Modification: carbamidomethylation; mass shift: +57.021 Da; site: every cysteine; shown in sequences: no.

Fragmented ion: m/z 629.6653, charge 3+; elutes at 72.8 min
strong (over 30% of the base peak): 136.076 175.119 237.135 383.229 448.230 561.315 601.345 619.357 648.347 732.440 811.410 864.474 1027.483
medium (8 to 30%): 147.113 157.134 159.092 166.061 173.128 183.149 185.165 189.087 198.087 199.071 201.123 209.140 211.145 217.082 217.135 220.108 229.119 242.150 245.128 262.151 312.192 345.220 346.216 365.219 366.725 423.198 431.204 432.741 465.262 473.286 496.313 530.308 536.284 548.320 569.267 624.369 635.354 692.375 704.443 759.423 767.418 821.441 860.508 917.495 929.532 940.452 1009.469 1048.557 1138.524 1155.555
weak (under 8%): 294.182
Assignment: VHPITALQSEYSLWSR
Confidence: high
PTMs: none; Formula: C86H131N23O25; Precursor mass error: +2.9 ppm; Explained intensity: 73%; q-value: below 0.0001; Protein match: Oxidoreductase, aldo/keto reductase family (MXAN_0303, Q1DFJ0); Protein's organism: Myxococcus xanthus; Measured neutral mass: 1885.974 Da; Stretches of unproven order: V1-H2, P3-T5
Assignments: y1 at 175.119; y2 at 262.151; y3 at 448.230; y4 at 561.315; y5 at 648.347; y6 at 811.410; y7 at 940.452; y8 at 1027.483; b2 at 237.135; b5 at 548.320; b6 at 619.357; b7 at 732.440; b7++ at 366.725; y3-NH3 at 431.204; y8-H2O at 1009.469; y9-NH3 at 1138.524; y9-H2O++ at 569.267; b5-H2O at 530.308; b6-H2O at 601.345; b9-H2O++ at 465.262; a2 at 209.140; a7 at 704.443; int. SL-CO at 173.128; int. PI-CO at 183.149; int. SE-CO at 189.087; int. SE-H2O at 199.071; int. SL at 201.123; int. PI at 211.145; int. SE at 217.082; int. LQ at 242.150; int. PIT-H2O at 294.182; int. PIT at 312.192; int. PITA at 383.229; int. PITAL at 496.313; int. PITALQ at 624.369; imm(Y) at 136.076; imm(W) at 159.092
Looks chimeric with: VHDALVGSDEPFFQGLR (3+, m/z 629.65): b4 at 423.198; y4 at 473.286; b5 at 536.284; b6 at 635.354; b7 at 692.375; y6 at 767.418; y7 at 864.474

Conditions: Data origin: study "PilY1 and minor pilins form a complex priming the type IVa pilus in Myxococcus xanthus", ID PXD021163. Taxon: Myxococcus xanthus DK 1622. Conditions of this sample: strain: DK1622 derivative. Digested with trypsin. The instrument used was Q Exactive.